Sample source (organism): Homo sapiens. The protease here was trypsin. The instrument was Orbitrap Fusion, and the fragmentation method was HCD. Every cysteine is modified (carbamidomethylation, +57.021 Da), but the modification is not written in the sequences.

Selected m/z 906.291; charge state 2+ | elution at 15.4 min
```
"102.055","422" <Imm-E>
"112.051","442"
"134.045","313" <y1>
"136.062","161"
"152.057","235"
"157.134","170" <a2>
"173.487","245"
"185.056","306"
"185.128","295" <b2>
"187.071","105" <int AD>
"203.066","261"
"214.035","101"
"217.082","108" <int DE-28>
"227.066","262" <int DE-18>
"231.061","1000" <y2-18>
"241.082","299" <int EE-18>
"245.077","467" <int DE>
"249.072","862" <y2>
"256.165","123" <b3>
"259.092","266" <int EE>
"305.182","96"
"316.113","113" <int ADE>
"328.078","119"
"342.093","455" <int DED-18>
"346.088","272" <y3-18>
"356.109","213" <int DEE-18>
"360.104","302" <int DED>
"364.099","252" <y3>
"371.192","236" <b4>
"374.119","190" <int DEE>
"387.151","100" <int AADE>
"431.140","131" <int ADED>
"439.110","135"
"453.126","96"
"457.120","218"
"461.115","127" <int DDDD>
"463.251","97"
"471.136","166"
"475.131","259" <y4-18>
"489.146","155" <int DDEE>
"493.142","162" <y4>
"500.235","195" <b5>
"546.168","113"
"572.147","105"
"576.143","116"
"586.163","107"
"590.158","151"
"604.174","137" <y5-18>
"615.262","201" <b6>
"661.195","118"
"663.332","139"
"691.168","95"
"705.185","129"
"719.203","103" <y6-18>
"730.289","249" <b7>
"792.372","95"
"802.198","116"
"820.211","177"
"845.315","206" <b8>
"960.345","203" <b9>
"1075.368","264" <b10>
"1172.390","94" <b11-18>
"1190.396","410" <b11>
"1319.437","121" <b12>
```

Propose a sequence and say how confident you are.
LAADEDDDDDDEEDDD (firm)

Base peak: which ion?
The ion at m/z 231.061 is y2-18, corresponding to the last 2 residues (DD), charge 1+ after loss of water.